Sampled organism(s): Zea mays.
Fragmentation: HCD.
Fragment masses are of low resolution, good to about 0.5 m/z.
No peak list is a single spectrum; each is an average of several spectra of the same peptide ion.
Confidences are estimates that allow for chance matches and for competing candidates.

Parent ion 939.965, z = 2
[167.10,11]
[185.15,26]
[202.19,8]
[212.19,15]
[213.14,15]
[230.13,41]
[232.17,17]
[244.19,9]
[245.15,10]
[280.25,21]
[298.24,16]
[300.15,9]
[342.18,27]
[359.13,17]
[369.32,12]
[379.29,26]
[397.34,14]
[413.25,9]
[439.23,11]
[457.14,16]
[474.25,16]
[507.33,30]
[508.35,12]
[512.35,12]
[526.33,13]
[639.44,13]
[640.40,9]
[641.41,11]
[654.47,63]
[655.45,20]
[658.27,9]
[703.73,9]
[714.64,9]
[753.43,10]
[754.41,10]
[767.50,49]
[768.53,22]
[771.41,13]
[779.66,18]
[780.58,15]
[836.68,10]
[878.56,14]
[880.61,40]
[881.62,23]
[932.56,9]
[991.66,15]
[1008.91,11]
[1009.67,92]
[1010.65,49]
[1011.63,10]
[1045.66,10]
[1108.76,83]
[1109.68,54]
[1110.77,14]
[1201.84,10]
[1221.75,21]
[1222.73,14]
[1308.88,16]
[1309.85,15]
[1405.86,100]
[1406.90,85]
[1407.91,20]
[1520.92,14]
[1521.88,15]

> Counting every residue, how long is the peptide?
It contains 16 residues.

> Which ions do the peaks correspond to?
1405.86 y12; 1009.67 y8; 1406.90 y12 iso1; 1108.76 y9; 654.47 y5; 1109.68 y9 iso1; 1010.65 y8 iso1; 767.50 y6; 230.13 b2; 880.61 y7; 507.33 y4; 342.18 b3-NH3; 379.29 y3; 881.62 y7 iso1; 768.53 y6 iso1; 1221.75 y10; 655.45 y5 iso1; 359.13 b3; 232.17 y2; 457.14 b4-NH3; 474.25 b4; 1308.88 y11; 1309.85 y11 iso1; 1521.88 y13 iso1; 212.19 b2-H2O; 1520.92 y13; 1222.73 y10 iso1; 771.41 b7; 508.35 y4 iso1; 641.41 b6-NH3; 753.43 b7-H2O; 658.27 b6; 703.73 y12++; 202.19 a2

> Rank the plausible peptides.
DNEDPSLVELLFQFGR [99%]

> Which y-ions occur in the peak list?
y2, y3, y4, y5, y6, y7, y8, y9, y10, y11, y12 and y13.

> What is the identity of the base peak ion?
The annotation at m/z 1405.86 is y12, which stands for the last 12 residues (PSLVELLFQFGR), charge 1+.